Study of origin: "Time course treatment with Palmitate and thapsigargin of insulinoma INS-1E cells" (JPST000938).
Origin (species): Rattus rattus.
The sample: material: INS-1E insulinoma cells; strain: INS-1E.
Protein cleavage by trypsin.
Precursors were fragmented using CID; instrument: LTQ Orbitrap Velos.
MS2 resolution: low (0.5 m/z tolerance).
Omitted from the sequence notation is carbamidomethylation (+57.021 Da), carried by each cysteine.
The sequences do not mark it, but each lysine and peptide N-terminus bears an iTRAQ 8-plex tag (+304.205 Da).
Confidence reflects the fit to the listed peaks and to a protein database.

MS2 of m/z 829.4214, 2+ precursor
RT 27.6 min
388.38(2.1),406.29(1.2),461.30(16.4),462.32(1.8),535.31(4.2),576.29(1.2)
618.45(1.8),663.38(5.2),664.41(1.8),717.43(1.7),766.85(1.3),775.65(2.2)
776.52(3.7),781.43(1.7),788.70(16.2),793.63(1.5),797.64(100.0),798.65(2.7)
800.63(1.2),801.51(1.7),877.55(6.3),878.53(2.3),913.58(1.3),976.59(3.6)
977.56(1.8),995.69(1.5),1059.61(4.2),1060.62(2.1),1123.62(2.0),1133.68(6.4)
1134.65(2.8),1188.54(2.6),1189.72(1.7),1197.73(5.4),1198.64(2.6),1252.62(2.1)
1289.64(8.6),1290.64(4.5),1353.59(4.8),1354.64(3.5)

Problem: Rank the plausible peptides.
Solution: {"TEM(ox)VTISDASQR": 0.99}

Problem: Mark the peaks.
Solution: 461.30 is y(4), 663.38 is y(6) +SD, 776.52 is y(7) +I, 877.55 is y(8) +T, 976.59 is y(9) +V, 1123.62 is y(10) +M(ox), 1252.62 is y(11) +E, 406.29 is b(1) +T, 535.31 is b(2) +E, 781.43 is b(4) +M(ox)V, 995.69 is b(6) +TI, 1197.73 is b(8) +SD, 462.32 is y(4) 13C, 878.53 is y(8) 13C, 1198.64 is b(8) 13C